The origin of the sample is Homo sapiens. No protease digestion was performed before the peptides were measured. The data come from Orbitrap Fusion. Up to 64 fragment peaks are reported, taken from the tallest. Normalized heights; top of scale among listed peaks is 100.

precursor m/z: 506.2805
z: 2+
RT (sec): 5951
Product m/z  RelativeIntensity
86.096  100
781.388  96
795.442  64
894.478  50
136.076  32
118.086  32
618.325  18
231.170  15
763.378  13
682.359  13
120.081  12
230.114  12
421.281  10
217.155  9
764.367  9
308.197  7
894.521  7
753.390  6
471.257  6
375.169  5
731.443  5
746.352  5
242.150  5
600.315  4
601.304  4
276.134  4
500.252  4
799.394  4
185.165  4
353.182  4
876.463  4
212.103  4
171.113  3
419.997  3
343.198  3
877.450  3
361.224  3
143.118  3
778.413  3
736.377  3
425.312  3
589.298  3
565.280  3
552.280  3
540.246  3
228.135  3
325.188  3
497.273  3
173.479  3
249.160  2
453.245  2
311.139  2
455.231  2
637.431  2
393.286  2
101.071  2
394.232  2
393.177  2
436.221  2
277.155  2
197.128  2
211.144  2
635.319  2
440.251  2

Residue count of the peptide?
Residue count: 9.

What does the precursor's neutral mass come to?
By the relation M = (m/z − 1.00728) × 2, M is 1010.546 Da.

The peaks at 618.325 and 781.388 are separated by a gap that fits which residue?
Delta = 163.063; match: tyrosine (Y) (residue mass 163.063).

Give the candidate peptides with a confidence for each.
- TQLGAFYIV (98%)

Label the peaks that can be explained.
imm L/I 86.10; imm Q 101.07; y1 118.09; imm F 120.08; imm Y 136.08; int LG-CO 143.12; int LG 171.11; b2-H2O 212.10; b2 230.11; y2 231.17; int QL 242.15; int YI-CO 249.16; int GAF 276.13; int YI 277.16; int FY 311.14; b3-H2O 325.19; b3 343.20; y3 394.23; b5-H2O 453.25; b5 471.26; p-H2O^2 497.27; b6-H2O 600.32; b6-NH3 601.30; b6 618.33; a7 753.39; b7-H2O 763.38; b7-NH3 764.37; b7 781.39; b8-H2O 876.46; b8-NH3 877.45; b8 894.48
Another precursor seems to contribute: NLM[Oxidation]PPLLVV [z=2] - y2 217.16; b2 228.14; b3 375.17; y6 637.43; b6 682.36; b7 795.44